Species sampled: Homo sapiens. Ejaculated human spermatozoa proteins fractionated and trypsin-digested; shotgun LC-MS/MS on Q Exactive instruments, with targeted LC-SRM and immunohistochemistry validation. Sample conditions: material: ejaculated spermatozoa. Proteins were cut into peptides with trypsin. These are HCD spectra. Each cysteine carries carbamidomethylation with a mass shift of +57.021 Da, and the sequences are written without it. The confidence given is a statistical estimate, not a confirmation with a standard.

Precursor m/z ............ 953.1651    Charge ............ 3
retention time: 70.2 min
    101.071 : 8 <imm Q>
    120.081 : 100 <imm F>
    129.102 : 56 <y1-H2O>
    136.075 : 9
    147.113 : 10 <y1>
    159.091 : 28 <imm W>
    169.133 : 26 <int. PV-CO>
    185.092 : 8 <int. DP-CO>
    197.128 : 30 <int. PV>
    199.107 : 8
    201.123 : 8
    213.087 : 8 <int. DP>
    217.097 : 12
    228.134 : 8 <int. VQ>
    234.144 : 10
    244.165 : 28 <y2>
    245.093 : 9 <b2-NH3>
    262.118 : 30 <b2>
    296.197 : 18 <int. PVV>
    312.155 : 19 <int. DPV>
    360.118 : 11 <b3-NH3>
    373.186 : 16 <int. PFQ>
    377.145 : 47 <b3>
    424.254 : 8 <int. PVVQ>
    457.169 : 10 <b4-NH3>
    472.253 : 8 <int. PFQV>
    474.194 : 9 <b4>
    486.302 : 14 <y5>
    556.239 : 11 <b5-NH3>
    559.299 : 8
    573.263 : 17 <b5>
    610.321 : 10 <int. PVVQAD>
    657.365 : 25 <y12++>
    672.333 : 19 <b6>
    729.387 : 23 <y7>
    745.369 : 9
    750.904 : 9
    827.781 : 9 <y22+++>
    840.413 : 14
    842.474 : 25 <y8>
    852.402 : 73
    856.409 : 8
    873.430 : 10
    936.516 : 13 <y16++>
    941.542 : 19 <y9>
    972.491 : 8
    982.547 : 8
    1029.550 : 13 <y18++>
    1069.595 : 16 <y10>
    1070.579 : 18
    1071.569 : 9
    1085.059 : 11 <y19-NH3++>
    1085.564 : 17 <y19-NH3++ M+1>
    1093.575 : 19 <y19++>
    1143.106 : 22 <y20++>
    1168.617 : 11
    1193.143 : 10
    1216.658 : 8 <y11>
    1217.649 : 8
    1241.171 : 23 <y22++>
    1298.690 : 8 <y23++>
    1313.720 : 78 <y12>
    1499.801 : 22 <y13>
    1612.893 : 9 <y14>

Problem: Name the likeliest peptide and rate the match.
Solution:
* FNDPVVQADMKLWPFQVINEGGKPK, 99%